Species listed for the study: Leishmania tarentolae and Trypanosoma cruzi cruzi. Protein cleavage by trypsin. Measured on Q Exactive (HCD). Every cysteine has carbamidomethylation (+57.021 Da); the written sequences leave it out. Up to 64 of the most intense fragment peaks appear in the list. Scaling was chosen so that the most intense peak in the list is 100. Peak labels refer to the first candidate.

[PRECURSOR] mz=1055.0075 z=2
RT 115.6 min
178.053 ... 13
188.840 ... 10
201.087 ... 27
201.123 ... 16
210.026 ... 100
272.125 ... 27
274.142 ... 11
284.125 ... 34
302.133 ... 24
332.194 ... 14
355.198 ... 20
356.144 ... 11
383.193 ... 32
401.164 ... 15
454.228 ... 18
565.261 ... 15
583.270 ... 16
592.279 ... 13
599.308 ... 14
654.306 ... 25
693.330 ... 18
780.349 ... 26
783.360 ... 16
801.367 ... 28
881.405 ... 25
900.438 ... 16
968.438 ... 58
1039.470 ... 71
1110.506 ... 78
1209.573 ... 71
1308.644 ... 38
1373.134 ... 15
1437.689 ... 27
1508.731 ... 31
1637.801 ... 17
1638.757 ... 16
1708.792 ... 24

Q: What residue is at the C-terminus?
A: That is lysine (K).

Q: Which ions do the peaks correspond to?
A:
b2	201.087
y2-NH3	201.123
internal-AEA	272.125
a3	274.142
b3-H2O	284.125
b3	302.133
y3	332.194
b4-H2O	383.193
b5-H2O	454.228
b6-H2O	583.270
y5	592.279
b7-H2O	654.306
y6	693.330
y7	780.349
b8-H2O	783.360
b8	801.367
y8	881.405
b9	900.438
y9	968.438
y10	1039.470
y11	1110.506
y12	1209.573
y13	1308.644
y14	1437.689
y15	1508.731
y16	1637.801
y17	1708.792

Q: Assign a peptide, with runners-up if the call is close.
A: AETVAEAEVVAASTSTMENAK
How sure: confident
Other contenders: none in contention

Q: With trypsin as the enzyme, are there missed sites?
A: No.

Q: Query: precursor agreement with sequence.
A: Calculated m/z 1055.0044 implies an error of +2.9 ppm.